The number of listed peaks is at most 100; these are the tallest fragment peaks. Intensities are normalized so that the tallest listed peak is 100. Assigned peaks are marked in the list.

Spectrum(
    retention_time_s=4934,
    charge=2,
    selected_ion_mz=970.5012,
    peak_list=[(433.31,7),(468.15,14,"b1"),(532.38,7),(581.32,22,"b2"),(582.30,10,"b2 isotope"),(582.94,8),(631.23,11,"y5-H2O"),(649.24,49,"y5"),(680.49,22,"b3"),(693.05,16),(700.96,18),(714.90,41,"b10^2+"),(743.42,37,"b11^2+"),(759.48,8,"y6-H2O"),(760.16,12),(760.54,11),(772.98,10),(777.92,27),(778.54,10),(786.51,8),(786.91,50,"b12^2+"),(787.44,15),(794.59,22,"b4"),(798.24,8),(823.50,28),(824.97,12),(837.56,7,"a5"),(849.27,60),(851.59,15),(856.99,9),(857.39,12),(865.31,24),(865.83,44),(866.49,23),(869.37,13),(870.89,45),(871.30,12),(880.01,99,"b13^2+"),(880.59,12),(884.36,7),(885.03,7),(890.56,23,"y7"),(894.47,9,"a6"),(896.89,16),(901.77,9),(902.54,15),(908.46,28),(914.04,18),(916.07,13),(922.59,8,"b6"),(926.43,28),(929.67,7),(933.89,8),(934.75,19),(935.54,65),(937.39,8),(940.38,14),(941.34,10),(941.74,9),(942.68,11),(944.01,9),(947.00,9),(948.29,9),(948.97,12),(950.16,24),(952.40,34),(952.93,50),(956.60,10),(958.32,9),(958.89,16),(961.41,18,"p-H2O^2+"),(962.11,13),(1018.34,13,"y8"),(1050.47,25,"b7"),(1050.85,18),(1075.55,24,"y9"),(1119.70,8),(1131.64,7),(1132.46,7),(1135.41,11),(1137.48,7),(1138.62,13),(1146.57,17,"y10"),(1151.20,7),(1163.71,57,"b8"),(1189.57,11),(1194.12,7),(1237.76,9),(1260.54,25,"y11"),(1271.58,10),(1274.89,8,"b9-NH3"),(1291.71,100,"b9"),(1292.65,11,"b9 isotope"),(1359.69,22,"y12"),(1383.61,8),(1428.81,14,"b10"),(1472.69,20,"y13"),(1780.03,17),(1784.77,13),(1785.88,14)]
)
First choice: [TMTpro]-YLVNAGQLQHGSWY
Match probability: 0.99
Modified residues: a TMTpro tag on the N-terminus
Calculated monoisotopic mass: 1938.9913 Da
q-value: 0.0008
Protein match: Myo-inositol 2-dehydrogenase (KY5_0161c, A0A291Q0G0)
Position in protein: 555-568
Order not shown by the fragments: none

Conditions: The sample originates from Streptomyces formicae. Experimental condition: material: whole-cell biomass; medium: SFM agar; time: 5 days growth. Digestion enzyme: trypsin. Fragmentation by CID; spectra measured on Orbitrap Eclipse. The fragment scans are low resolution (about ±0.5 m/z).